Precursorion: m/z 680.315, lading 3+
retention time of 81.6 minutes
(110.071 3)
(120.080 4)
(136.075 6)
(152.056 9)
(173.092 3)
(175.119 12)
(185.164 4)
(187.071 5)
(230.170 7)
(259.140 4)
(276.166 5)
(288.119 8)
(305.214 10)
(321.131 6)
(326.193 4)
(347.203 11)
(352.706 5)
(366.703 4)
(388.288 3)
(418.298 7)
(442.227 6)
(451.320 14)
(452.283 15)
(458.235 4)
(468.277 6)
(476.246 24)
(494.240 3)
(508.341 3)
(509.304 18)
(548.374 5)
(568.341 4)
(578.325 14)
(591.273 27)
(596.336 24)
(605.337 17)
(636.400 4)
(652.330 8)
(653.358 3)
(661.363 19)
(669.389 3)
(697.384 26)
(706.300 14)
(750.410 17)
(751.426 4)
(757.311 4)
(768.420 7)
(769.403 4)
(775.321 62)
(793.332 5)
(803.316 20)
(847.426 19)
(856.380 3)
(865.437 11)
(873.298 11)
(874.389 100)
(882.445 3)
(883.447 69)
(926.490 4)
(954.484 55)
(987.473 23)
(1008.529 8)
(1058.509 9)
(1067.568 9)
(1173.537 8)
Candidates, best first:
1. [TMTpro]-FGSTADALVS[Phospho]DDEATR: 99%
Modifications: a TMTpro tag on the N-terminus and phosphorylation on S10 | Formula: C76[13C]7H133N20[15N]2O35P | Calculated mass: 2037.9217 Da | Intensity explained: 75% | Bond coverage: 15 of 15 | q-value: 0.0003 | From protein: Transport and Golgi organization protein 1 homolog (Mia3, Q8BI84) | Taxon: Mus musculus | Observed mass: 2037.923 Da | Order taken from the database: none
Fragment annotation: 175.119 = y1+, 276.166 = y2+, 347.203 = y3+, 476.246 = y4+, 591.273 = y5+, 706.300 = y6+, 873.298 = y7+, 452.283 = b1+, 509.304 = b2+, 596.336 = b3+, 697.384 = b4+, 768.420 = b5+, 883.447 = b6+, 954.484 = b7+, 1067.568 = b8+, 259.140 = y2-NH3+, 458.235 = y4-H2O+, 775.321 = y7-H3PO4+, 874.389 = y8-H3PO4+, 987.473 = y9-H3PO4+, 494.240 = y9-H3PO4++, 1058.509 = y10-H3PO4+, 1173.537 = y11-H3PO4+, 757.311 = y14-NH3++, 578.325 = b3-H2O+, 750.410 = b5-H2O+, 865.437 = b6-H2O+, 568.341 = a3+, 669.389 = a4+, 926.490 = a7+, 173.092 = internal-TA, 187.071 = internal-AD, 288.119 = internal-TAD, 120.080 = immonium F, 305.214 = whole tag

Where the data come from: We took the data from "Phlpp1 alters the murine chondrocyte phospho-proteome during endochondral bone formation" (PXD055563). Source species: Mus musculus. Experimental condition: material: chondrocytes; extract: phosphopeptide enriched (Fe-NTA); fraction: 02. Proteins were proteolysed with trypsin. Data were collected on Orbitrap Fusion Lumos.